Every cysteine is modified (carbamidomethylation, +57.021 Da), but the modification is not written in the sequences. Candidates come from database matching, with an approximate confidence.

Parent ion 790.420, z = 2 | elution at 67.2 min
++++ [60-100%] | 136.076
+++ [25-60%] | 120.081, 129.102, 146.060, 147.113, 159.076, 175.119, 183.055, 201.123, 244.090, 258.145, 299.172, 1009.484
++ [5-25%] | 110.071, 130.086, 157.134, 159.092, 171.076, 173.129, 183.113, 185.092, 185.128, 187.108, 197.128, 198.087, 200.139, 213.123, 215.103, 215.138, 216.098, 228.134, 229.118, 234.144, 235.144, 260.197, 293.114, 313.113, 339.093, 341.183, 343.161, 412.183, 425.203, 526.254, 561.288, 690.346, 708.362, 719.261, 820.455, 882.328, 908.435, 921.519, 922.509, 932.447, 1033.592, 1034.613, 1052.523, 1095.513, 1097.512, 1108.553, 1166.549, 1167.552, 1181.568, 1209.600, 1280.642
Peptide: TGVLTVTGPLDYESK
Estimated confidence: 0.90
From protein: Protocadherin Fat 2 (FAT2, Q9NYQ8); Protein positions: 2222-2236; Organism: Homo sapiens; Order not fixed by the main ion series: T1-G2, G8-D11, Y12-E13
Assignments: 129.102 (y1-H2O); 130.086 (y1-NH3); 136.076 (imm. Y); 147.113 (y1); 159.076 (b2); 234.144 (y2); 258.145 (b3); 526.254 (y4); 908.435 (y8); 1009.484 (y9); 1108.553 (y10); 1209.600 (y11)

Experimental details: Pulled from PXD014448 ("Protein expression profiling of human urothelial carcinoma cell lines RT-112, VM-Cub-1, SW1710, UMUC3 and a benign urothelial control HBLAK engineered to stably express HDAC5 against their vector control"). The sample was prepared from Homo sapiens. Recorded for this sample: strain: RT-112; material: cultured cells; genotype: empty vector control; health: urothelial carcinoma; medium: DMEM GlutaMAX with 10% fetal calf serum. The proteins were cleaved with trypsin. Instrument = Q Exactive; fragmentation = HCD.